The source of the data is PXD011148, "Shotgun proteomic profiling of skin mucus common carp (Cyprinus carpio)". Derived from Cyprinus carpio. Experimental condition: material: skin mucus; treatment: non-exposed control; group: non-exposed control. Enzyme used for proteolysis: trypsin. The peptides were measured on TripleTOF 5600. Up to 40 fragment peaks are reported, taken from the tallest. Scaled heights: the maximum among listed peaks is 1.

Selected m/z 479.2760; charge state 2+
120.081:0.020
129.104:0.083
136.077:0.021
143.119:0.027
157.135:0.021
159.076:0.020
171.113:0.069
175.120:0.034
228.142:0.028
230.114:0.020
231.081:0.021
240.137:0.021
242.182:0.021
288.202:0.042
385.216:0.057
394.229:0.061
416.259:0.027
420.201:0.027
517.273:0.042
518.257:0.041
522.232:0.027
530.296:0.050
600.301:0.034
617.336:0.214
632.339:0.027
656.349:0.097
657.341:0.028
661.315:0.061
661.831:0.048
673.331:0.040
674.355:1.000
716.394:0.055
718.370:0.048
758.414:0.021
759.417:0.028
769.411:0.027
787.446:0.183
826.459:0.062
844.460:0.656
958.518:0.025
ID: LGLGSNQIR
Chance of being right: 99%
PTMs: none
Mass error: -3.0 ppm
Share of listed intensity explained: 77%
Bonds covered: 8 of 8
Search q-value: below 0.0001
Neutral mass: 956.537 Da
Order not shown by the fragments: none
Annotation:
120.081:0.020 (n/a)
129.104:0.083 (n/a)
136.077:0.021 (n/a)
143.119:0.027 (a2)
157.135:0.021 (n/a)
159.076:0.020 (n/a)
171.113:0.069 (b2)
175.120:0.034 (y1)
228.142:0.028 (n/a)
230.114:0.020 (n/a)
231.081:0.021 (n/a)
240.137:0.021 (n/a)
242.182:0.021 (n/a)
288.202:0.042 (y2)
385.216:0.057 (y7-18^2)
394.229:0.061 (y7^2)
416.259:0.027 (y3)
420.201:0.027 (n/a)
517.273:0.042 (n/a)
518.257:0.041 (n/a)
522.232:0.027 (n/a)
530.296:0.050 (y4)
600.301:0.034 (y5-17)
617.336:0.214 (y5)
632.339:0.027 (n/a)
656.349:0.097 (y6-18)
657.341:0.028 (y6-17)
661.315:0.061 (n/a)
661.831:0.048 (n/a)
673.331:0.040 (n/a)
674.355:1.000 (y6)
716.394:0.055 (n/a)
718.370:0.048 (n/a)
758.414:0.021 (n/a)
759.417:0.028 (n/a)
769.411:0.027 (n/a)
787.446:0.183 (y7)
826.459:0.062 (y8-18)
844.460:0.656 (y8)
958.518:0.025 (n/a)